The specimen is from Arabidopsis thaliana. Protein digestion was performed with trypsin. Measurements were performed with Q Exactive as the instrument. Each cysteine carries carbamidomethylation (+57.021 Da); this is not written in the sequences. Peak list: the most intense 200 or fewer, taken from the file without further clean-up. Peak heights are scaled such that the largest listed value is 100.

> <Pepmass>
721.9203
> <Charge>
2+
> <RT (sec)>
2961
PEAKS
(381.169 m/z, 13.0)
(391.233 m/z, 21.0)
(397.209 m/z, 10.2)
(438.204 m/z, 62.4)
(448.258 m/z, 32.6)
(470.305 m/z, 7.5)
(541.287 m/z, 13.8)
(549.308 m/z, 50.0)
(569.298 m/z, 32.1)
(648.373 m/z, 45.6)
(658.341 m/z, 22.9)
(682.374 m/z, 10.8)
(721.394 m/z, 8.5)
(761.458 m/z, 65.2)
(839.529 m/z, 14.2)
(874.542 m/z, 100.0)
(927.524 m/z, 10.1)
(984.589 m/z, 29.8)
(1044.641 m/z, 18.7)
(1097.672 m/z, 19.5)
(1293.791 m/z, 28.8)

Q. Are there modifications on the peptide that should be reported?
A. Yes. Mods: cyclisation to pyroglutamate on the N-terminus.

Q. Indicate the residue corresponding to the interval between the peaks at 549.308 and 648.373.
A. Peak-to-peak difference 99.065; matches valine (V), residue mass 99.068.

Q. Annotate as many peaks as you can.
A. 391.233 -> y3, 448.258 -> y4, 549.308 -> y5, 648.373 -> y6, 761.458 -> y7, 874.542 -> y8, 1044.641 -> y10, 569.298 -> b6, 682.374 -> b7, 438.204 -> b5-H2O

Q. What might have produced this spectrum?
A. [Gln->pyro-Glu]-QLSSGLLLVTGPFK
Match probability: 0.99

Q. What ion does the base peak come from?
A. That's y8 at m/z 874.542, in other words the last 8 residues (LLVTGPFK), charge 1+.